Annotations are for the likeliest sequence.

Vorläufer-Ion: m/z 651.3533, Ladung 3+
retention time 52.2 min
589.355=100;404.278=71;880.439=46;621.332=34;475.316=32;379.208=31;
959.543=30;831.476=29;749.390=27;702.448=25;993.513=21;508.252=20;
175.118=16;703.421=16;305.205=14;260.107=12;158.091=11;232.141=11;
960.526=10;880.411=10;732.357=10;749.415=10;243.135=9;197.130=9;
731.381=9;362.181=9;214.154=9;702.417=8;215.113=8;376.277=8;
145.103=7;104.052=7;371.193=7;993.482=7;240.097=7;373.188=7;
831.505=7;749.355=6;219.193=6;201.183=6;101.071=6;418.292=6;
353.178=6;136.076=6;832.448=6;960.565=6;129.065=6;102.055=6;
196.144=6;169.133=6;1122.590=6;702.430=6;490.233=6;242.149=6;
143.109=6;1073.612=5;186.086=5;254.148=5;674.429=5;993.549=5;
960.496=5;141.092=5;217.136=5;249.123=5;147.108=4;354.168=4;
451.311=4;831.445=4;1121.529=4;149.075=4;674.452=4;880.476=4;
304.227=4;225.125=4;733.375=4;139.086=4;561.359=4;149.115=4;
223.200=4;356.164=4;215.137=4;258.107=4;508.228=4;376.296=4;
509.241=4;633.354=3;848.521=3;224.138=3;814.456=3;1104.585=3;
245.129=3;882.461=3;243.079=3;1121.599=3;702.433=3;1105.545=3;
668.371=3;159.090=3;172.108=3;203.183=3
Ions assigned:
175.118,y1 +R
232.141,y2 +G
379.208,y3 +F
508.252,y4 +E
621.332,y5 +L
749.390,y6 +Q
880.439,y7 +M
993.513,y8 +L
404.278,b1 +[iTRAQ8plex]-V
475.316,b2 +A
589.355,b3 +N
702.448,b4 +L
831.476,b5 +E
959.543,b6 +Q
158.091,y1-NH3
215.113,y2-NH3
362.181,y3-NH3
490.233,y4-H2O
731.381,y6-H2O
732.357,y6-NH3
814.456,b5-NH3
561.359,a3
674.452,a4
186.086,internal-AN
214.154,internal-QL-CO
215.137,internal-LE-CO
217.136,internal-LM-CO
240.097,internal-EQ-H2O
242.149,internal-QL
243.135,internal-LE
245.129,internal-LM
258.107,internal-EQ
260.107,internal-MQ
353.178,internal-LEQ-H2O
371.193,internal-LEQ
373.188,internal-QLM
101.071,imm. Q
102.055,imm. E
104.052,imm. M
Leading candidate: [iTRAQ8plex]-VANLEQLMQLEFGR 99%
PTMs: an iTRAQ 8-plex tag on the N-terminus
Formula: C79[13C]7H142N23[15N]O25S
Theoretical neutral mass: 1951.0504 Da
Matched intensity: 67%
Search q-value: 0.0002
From protein: Collagen type VI alpha 3 chain (COL6A3, A0ABI7X184)
Observed mass: 1951.038 Da
Order not shown by the fragments: none

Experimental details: Sample organism: Felis catus. Sample details: time: 7 days post-infection. Cleaved with trypsin. Note that the instrument was TripleTOF 5600.